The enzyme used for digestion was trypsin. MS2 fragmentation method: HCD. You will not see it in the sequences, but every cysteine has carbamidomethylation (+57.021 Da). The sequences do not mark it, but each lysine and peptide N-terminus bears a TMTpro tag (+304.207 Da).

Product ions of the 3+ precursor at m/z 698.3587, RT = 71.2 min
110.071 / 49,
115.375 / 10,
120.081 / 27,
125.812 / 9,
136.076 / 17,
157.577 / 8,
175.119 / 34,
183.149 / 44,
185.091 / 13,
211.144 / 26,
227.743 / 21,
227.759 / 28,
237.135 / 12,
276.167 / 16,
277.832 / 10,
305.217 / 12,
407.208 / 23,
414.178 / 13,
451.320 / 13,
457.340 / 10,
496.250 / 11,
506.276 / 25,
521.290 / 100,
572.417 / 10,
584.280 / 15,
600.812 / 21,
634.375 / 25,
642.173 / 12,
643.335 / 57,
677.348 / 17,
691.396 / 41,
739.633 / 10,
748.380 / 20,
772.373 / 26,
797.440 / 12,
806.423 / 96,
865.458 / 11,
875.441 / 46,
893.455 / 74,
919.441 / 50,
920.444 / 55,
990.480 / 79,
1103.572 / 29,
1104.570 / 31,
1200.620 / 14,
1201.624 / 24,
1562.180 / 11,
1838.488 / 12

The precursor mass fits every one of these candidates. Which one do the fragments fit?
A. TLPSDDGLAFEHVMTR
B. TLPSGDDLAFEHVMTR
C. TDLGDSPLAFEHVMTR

C = TDLGDSPLAFEHVMTR. A count of matched b and y ions gives 9 for A, 9 for B and 15 for C.

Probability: 0.99
Fragment annotation:
immonium H: 110.071
immonium F: 120.081
y1: 175.119
PL-CO internal: 183.149
SP internal: 185.091
PL internal: 211.144
HV internal: 237.135
y2: 276.167
whole tag: 305.217
y3: 407.208
FEH internal: 414.178
y4: 506.276
b2: 521.290
y10++: 600.812
b3: 634.375
y5: 643.335
b4: 691.396
y6: 772.373
b5: 806.423
a6: 865.458
b6-H2O: 875.441
b6: 893.455
y7: 919.441
y7 13C: 920.444
y8: 990.480
y10: 1200.620